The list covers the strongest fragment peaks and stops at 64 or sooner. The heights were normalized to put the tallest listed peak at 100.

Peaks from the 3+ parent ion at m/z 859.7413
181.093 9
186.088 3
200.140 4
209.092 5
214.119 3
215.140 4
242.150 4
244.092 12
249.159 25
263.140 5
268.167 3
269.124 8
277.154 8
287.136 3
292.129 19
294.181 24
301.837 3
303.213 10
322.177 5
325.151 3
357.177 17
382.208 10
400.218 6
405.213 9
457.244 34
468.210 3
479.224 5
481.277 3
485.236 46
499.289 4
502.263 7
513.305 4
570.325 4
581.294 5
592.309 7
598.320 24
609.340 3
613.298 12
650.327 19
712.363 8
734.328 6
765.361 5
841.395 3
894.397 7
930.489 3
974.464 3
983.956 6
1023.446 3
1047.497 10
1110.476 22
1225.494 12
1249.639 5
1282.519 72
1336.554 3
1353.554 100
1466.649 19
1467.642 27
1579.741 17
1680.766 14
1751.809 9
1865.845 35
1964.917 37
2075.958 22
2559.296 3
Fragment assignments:
303.213	y2 +KR
650.327	y5 +SME
765.361	y6 +D
894.397	y7 +E
1023.446	y8 +E
1110.476	y9 +S
1225.494	y10 +D
1282.519	y11 +G
1353.554	y12 +A
1466.649	y13 +I
1579.741	y14 +L
1680.766	y15 +T
1751.809	y16 +A
1865.845	y17 +N
1964.917	y18 +V
209.092	b2 +[Gln->pyro-Glu]-QP
322.177	b3 +L
485.236	b4 +Y
613.298	b5 +Q
712.363	b6 +V
1336.554	y12-NH3
974.464	y18-NH3++
2075.958	y19-NH3
468.210	b4-NH3
294.181	a3
457.244	a4
186.088	internal-NA
214.119	internal-VN
215.140	internal-TL
242.150	internal-IAG
244.092	internal-AGD
249.159	internal-LY-CO
269.124	internal-NAT-H2O
277.154	internal-LY
287.136	internal-NAT
292.129	internal-YQ
357.177	internal-IAGD
400.218	internal-NATL
405.213	internal-LYQ
502.263	internal-PLYQ
1467.642	y13 isotope
Top hit: [Gln->pyro-Glu]-QPLYQVNATLIAGDSEEDSMEKR
Confidence: 0.99
Mass error: -1.7 ppm
Explained intensity: 84%
Protein: Beta-mannosidase B (SMACR_01576, A0A8S8ZWR7)
Location: 269-291
Organism: Sordaria macrospora

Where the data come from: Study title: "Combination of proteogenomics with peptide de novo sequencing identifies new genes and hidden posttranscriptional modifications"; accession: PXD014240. Sample origin: Sordaria macrospora. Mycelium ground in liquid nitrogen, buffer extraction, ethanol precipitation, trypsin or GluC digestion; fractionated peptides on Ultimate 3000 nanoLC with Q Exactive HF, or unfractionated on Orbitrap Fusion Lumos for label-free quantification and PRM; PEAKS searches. Sample details: strain: R19027 (wild type); genotype: wild type; genome: PRJNA391581; material: mycelium; time: 7 days; medium: BMM liquid medium; method: trypsin digestion, pH 8. Proteolysis was carried out with trypsin.